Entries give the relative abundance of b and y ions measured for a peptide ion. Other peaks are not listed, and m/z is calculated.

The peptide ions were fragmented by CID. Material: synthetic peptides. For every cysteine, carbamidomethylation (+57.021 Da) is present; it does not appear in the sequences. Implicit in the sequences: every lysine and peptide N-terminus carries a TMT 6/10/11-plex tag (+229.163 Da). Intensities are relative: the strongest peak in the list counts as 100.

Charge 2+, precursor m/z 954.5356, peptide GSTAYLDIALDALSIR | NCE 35
287.192 3 (b1) / 288.203 2 (y2) / 374.224 2 (b2) / 375.235 6 (y3) / 429.756 6 (y8^2) /
475.271 17 (b3) / 486.298 2 (y9^2) / 488.319 4 (y4) / 543.811 37 (y10^2) / 546.308 26 (b4) /
559.356 51 (y5) / 600.353 3 (y11^2) / 674.383 11 (y6) / 681.885 11 (y12^2) / 709.372 20 (b5) /
717.404 7 (y13^2) / 767.927 7 (y14^2) / 787.467 23 (y7) / 811.443 21 (y15^2) / 822.456 26 (b6) /
858.504 24 (y8) / 937.483 100 (b7) / 971.588 47 (y9) / 1050.567 14 (b8) / 1086.615 15 (y10) /
1121.604 15 (b9) / 1199.699 14 (y11) / 1234.688 8 (b10) / 1349.715 44 (b11) / 1362.763 21 (y12) /
1420.752 5 (b12) / 1433.800 8 (y13) / 1533.836 11 (b13) / 1534.848 8 (y14) / 1620.868 2 (b14) /
1621.880 4 (y15) / 1733.952 4 (b15)

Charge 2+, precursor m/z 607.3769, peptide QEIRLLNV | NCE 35
232.129 2 (y2) / 358.229 10 (b1) / 378.732 17 (b4^2) / 435.274 5 (b5^2) / 487.271 51 (b2) /
491.816 20 (b6^2) / 548.837 100 (b7^2) / 600.355 5 (b3) / 727.482 46 (y6) / 856.525 12 (y7) /
982.625 2 (b6)

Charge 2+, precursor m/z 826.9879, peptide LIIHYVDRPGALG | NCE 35
343.254 41 (b1) / 414.235 7 (y5) / 456.338 57 (b2) / 484.810 7 (b6^2) / 542.324 8 (b7^2) /
569.422 42 (b3) / 570.336 84 (y6) / 599.322 5 (y11^2) / 620.374 25 (b8^2) / 655.864 6 (y12^2) /
668.901 3 (b9^2) / 685.363 11 (y7) / 697.411 3 (b10^2) / 706.481 27 (b4) / 732.930 21 (b11^2) /
784.431 21 (y8) / 789.472 35 (b12^2) / 869.545 14 (b5) / 947.495 42 (y9) / 968.613 9 (b6) /
1083.640 47 (b7) / 1084.553 100 (y10) / 1197.637 43 (y11) / 1239.741 6 (b8) / 1310.722 26 (y12)

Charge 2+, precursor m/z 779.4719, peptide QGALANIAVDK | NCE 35
358.229 20 (b1) / 376.276 100 (y1) / 415.250 16 (b2) / 444.771 5 (y6^2) / 486.287 34 (b3) /
491.303 31 (y2) / 536.832 3 (y8^2) / 572.350 5 (y9^2) / 590.371 22 (y3) / 599.371 38 (b4) /
600.861 6 (y10^2) / 661.408 50 (y4) / 670.409 39 (b5) / 774.492 5 (y5) / 784.451 20 (b6) /
888.535 28 (y6) / 897.536 33 (b7) / 959.572 34 (y7) / 968.573 27 (b8) / 1067.641 23 (b9) /
1072.656 22 (y8) / 1143.693 6 (y9) / 1182.668 78 (b10) / 1200.715 33 (y10)